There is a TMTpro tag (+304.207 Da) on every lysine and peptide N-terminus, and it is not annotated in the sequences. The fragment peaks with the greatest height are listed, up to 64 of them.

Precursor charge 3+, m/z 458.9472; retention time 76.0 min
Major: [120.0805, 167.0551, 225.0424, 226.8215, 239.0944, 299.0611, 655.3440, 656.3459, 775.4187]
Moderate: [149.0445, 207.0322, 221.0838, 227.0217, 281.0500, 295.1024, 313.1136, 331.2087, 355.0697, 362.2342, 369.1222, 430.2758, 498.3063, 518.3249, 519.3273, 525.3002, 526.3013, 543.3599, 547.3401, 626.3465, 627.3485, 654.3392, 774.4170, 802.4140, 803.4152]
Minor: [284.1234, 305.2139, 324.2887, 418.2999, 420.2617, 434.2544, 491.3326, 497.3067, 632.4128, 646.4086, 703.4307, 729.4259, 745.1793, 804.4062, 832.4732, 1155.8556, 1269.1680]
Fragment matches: 305.2139: cleaved tag, 331.2087: y3, 418.2999: b1, 430.2758: y4, 543.3599: y5, 547.3401: b2, 646.4086: b3, 703.4307: b4, 729.4259: y7, 832.4732: b5
Shortlist:
  IEVGELVGVR	90%
PTMs: only the fixed ones | Elemental formula: C55[13C]7H108N14[15N]2O18 | Bonds covered: 7 of 9 | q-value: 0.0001 | Species: Bdellovibrio bacteriovorus | Observed mass: 1373.820 Da

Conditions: The sample under study is from Bdellovibrio bacteriovorus HD100. Sample details: strain: HD100 and K-12 MG1655; material: cell pellet; genotype: wild type; medium: Ca/HEPES buffer. The protease here was trypsin. The experiment used Orbitrap Fusion Lumos as its mass spectrometer.